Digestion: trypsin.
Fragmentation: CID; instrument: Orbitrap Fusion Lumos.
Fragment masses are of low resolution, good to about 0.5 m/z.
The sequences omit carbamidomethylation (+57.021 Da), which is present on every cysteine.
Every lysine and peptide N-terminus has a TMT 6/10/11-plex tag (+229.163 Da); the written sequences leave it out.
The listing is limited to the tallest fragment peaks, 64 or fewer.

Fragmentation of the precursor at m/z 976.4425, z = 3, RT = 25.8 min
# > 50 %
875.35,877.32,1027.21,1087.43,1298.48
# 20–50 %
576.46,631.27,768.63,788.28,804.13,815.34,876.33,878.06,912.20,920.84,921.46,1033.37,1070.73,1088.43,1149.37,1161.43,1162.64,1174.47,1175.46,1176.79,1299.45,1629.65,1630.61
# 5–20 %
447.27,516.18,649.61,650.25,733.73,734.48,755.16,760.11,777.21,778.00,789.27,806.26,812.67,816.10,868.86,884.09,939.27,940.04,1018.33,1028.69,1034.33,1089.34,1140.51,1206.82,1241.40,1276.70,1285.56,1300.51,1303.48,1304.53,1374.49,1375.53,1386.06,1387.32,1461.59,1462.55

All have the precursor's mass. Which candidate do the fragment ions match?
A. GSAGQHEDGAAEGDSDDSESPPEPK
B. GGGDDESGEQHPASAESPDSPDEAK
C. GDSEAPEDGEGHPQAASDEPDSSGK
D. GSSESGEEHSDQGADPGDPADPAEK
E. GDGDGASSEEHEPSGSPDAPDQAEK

Candidate B.

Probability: 99%
Labelled peaks:
| m/z | ion |
|---|---|
| 447.27 | y2 |
| 516.18 | b4 |
| 631.27 | b5 |
| 649.61 | b11²⁺ |
| 733.73 | b13²⁺ |
| 760.11 | b6 |
| 777.21 | b14²⁺ |
| 788.28 | y5 |
| 789.27 | y5 13C |
| 806.26 | y14-H2O²⁺ |
| 812.67 | b15²⁺ |
| 815.34 | y14²⁺ |
| 875.35 | y6 |
| 876.33 | y6 13C |
| 877.32 | b16²⁺ |
| 884.09 | y15²⁺ |
| 920.84 | b17²⁺ |
| 1027.21 | b19²⁺ |
| 1033.37 | b9 |
| 1034.33 | b9 13C |
| 1070.73 | b20²⁺ |
| 1087.43 | y8 |
| 1088.43 | y8 13C |
| 1149.37 | y20²⁺ |
| 1161.43 | b10 |
| 1174.47 | y9 |
| 1175.46 | y9 13C |
| 1176.79 | b22²⁺ |
| 1206.82 | y21²⁺ |
| 1241.40 | b23²⁺ |
| 1276.70 | b24²⁺ |
| 1285.56 | y10-H2O |
| 1298.48 | b11 |
| 1299.45 | b11 13C |
| 1303.48 | y10 |
| 1304.53 | y10 13C |
| 1374.49 | y11 |
| 1375.53 | y11 13C |
| 1461.59 | y12 |
| 1462.55 | y12 13C |
| 1629.65 | y14 |
| 1630.61 | y14 13C |